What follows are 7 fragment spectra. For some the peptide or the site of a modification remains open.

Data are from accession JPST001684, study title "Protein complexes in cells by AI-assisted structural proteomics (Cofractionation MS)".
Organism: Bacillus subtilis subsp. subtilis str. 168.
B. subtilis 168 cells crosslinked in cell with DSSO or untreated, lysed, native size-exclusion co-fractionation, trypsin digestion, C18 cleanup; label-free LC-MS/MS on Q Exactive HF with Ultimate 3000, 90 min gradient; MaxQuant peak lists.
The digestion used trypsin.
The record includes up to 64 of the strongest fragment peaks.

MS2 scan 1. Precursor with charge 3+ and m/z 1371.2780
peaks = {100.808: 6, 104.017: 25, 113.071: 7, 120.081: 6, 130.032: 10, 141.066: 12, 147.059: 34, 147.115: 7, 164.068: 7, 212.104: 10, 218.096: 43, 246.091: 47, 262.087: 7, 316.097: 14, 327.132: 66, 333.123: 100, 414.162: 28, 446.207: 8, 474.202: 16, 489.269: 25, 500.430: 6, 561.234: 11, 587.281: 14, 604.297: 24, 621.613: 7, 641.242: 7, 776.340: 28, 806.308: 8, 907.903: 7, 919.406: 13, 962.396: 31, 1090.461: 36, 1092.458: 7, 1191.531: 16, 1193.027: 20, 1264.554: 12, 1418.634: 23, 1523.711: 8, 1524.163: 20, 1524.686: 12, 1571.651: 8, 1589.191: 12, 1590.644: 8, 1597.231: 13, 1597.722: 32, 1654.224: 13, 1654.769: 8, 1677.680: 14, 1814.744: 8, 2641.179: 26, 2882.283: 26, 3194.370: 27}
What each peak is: y1 at 147.115, y4 at 489.269, y5 at 604.297, y7 at 776.340, y9 at 962.396, y11 at 1090.461, y12 at 1191.531, y14 at 1418.634, y18 at 1814.744, y18²⁺ at 907.903, y25²⁺ at 1193.027, y26²⁺ at 1264.554, y27 at 2641.179, y30²⁺ at 1523.711, y31²⁺ at 1597.231, b2 at 246.091, b3 at 333.123, b7 at 806.308, b8 at 919.406, b6-H2O at 641.242, a1 at 147.059, a2 at 218.096, int(PN) at 212.104, int(PND) at 327.132, int(SPND) at 414.162, int(PNDF) at 474.202, int(PNDFI) at 587.281, immonium F at 120.081, y31²⁺ isotope at 1597.722
Best candidate: C[+71.0371]ASPNDFIFYNQLE[+14.0157]GGNGSVVHSGDNLTGAGEGDDENVK [low]

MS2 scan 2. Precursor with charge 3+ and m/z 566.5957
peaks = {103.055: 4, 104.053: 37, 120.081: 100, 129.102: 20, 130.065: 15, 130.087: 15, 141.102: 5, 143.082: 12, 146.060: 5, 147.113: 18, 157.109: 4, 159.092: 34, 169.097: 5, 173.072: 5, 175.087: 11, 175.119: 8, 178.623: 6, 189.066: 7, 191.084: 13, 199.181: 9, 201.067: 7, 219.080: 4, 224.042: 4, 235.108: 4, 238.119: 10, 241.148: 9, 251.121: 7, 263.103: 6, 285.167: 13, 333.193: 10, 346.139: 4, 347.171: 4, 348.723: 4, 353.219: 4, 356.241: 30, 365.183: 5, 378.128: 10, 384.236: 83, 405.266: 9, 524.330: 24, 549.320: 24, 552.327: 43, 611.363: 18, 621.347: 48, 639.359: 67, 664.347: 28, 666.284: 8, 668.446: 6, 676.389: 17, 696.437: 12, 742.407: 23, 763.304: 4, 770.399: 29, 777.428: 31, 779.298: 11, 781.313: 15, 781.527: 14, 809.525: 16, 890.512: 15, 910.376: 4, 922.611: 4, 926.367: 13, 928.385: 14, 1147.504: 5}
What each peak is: y1 at 147.113, y2 at 365.183, y4 at 666.284, y5 at 781.313, y6 at 928.385, b2 at 285.167, b3 at 384.236, b4²⁺ at 241.148, b5 at 552.327, b6 at 639.359, b7 at 770.399, y1-H2O at 129.102, y1-NH3 at 130.087, y2-H2O at 347.171, y5-H2O at 763.304, y6-H2O at 910.376, b6-H2O at 621.347, a3 at 356.241, a5 at 524.330, a6 at 611.363, a7 at 742.407, int(PA-CO) at 141.102, int(PA) at 169.097, int(SM-CO) at 191.084, int(SM) at 219.080, int(FD-CO) at 235.108, int(FD) at 263.103, int(FDD) at 378.128, immonium M at 104.053, immonium F at 120.081, immonium W at 159.092
Best candidate: RQVPASMFDDWW(+31.99)K [moderate]; alternatively RQVPASMFDDW(+31.99)WK [very low]
The peaks do not settle the modification site.

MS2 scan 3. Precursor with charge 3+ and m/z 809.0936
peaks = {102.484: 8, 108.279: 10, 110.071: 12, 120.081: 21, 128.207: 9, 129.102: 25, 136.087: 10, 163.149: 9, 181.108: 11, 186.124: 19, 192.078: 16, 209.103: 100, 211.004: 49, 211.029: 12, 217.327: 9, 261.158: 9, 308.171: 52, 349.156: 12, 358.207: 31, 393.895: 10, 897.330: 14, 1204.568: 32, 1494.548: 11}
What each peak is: y2 at 261.158, y3 at 358.207, y10 at 1204.568, b2 at 209.103, b3 at 308.171, y1-H2O at 129.102, a2 at 181.108, int(GK) at 186.124, immonium H at 110.071, immonium F at 120.081
Best candidate: AHVLGKPYEIIFSEFQHAPNK [high]

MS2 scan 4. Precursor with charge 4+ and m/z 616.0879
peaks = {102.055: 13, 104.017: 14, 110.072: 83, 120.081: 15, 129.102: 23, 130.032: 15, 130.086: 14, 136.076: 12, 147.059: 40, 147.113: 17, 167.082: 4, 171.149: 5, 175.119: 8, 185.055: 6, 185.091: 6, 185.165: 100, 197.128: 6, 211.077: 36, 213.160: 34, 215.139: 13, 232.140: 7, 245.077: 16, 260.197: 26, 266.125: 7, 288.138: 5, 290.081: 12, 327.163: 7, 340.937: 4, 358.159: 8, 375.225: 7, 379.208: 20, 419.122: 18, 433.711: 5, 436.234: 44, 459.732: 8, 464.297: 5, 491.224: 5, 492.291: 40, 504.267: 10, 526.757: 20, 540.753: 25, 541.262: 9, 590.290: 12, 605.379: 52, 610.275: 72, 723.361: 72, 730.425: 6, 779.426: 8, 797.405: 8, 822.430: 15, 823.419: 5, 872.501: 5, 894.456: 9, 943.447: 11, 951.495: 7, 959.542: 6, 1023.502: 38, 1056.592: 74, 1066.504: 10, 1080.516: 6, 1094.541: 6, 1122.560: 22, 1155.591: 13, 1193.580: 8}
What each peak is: y1 at 147.113, y2 at 260.197, y3 at 375.225, y4 at 504.267, y8 at 872.501, y9 at 959.542, y10 at 1056.592, b2 at 213.160, b10 at 1155.591, y1-H2O at 129.102, y1-NH3 at 130.086, b15-NH3²⁺ at 822.430, a2 at 185.165, int(IED) at 358.159, immonium E at 102.055, immonium H at 110.072
Best candidate: IVVNN(+0.98)REISEHIPSAALIEDIK [low]; alternatively IVVN(+0.98)NREISEHIPSAALIEDIK [low]

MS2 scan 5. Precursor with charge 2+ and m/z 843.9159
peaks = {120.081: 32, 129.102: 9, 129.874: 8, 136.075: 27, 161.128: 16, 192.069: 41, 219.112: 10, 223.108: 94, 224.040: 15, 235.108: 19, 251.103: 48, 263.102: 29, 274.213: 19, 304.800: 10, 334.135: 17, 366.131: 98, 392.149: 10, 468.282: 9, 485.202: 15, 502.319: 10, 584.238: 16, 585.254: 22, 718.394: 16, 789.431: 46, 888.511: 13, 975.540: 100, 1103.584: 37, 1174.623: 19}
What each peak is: none
Best candidate: no reliable match

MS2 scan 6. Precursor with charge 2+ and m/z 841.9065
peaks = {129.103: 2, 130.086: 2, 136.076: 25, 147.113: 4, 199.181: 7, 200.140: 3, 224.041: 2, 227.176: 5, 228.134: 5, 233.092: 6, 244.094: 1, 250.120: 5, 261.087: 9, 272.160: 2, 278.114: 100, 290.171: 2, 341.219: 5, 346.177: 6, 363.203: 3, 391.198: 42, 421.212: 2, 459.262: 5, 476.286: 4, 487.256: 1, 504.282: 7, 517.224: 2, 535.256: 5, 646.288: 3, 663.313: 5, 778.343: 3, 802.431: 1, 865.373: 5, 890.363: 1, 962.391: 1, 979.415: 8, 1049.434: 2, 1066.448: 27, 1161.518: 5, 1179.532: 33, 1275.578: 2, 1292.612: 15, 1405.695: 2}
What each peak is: y1 at 147.113, y2 at 290.171, y3 at 421.212, y4 at 535.256, y5 at 663.313, y6 at 778.343, y7 at 865.373, y8 at 979.415, y9 at 1066.448, y10 at 1179.532, y11 at 1292.612, y12 at 1405.695, b2 at 278.114, b3 at 391.198, b4 at 504.282, y1-H2O at 129.103, y1-NH3 at 130.086, y2-H2O at 272.160, y5-NH3 at 646.288, y8-NH3 at 962.391, y10-H2O at 1161.518, y11-NH3 at 1275.578, b2-NH3 at 261.087, b4-NH3 at 487.256, a2 at 250.120, a3 at 363.203, a4 at 476.286, int(II-CO) at 199.181, int(NI-CO) at 200.140, int(II) at 227.176, int(NI) at 228.134, int(DQ) at 244.094, int(NII) at 341.219, immonium Y at 136.076
Best candidate: YNIILSNSDQNME(+14.02)K [high]

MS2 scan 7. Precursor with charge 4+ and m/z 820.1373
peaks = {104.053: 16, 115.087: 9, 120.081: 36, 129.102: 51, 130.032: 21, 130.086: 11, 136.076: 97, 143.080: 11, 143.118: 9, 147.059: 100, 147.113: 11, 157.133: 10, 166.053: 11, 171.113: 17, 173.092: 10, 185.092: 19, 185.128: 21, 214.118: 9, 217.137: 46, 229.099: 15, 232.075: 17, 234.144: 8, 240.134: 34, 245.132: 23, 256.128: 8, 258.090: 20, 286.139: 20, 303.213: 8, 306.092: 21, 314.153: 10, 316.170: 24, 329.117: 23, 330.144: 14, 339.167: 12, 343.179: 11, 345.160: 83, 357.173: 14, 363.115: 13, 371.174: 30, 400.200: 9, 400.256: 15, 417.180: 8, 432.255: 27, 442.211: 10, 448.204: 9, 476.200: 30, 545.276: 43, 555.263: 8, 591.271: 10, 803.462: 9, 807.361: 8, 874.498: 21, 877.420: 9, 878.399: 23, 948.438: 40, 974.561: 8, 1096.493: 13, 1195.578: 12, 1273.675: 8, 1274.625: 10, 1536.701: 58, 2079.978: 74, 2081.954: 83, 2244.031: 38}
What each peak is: y1 at 147.113, y2 at 303.213, y3 at 432.255, y6 at 807.361, y7 at 878.399, y10 at 1195.578, y13 at 1536.701, y19 at 2244.031, b2 at 171.113, b3 at 345.160, b4 at 476.200, y1-H2O at 129.102, y1-NH3 at 130.086, a2 at 143.118, a4 at 448.204, int(MIA) at 316.170, int(GC[+71.0371]M) at 363.115, int(PMTS) at 417.180, int(PMTSK) at 545.276, immonium M at 104.053, immonium F at 120.081, immonium Y at 136.076
Best candidate: IGC[+71.0371]MIAATTTYPMTSKPEDVFAAMEN[+0.9840]ERK [high]